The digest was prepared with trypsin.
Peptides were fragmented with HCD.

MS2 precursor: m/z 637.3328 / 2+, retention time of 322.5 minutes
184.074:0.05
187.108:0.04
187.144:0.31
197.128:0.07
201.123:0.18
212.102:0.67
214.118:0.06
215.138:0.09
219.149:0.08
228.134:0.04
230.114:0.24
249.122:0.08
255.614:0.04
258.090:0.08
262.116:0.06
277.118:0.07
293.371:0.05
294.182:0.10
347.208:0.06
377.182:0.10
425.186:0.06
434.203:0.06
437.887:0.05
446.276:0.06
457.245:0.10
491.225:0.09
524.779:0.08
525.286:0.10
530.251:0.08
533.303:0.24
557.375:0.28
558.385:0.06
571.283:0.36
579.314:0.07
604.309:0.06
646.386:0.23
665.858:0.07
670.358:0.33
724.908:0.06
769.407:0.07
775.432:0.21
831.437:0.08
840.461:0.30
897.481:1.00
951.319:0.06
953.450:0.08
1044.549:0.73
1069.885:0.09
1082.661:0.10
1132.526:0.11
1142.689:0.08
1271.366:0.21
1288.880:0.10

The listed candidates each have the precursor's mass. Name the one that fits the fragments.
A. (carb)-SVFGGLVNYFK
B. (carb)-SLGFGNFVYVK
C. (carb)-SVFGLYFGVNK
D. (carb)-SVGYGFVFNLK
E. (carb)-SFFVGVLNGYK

Answer: A
b and y ions matched to peaks: 12 for A, 0 for B, 6 for C, 2 for D and 1 for E.

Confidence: confident
Fragment matches:
mz,ion
212.102,b2-H2O
214.118,int VN
228.134,int GGL
230.114,b2
262.116,int FGG
294.182,y2
377.182,b3
434.203,b4
457.245,y3
491.225,b5
571.283,y4
604.309,b6
670.358,y5
840.461,y7
897.481,y8
1044.549,y9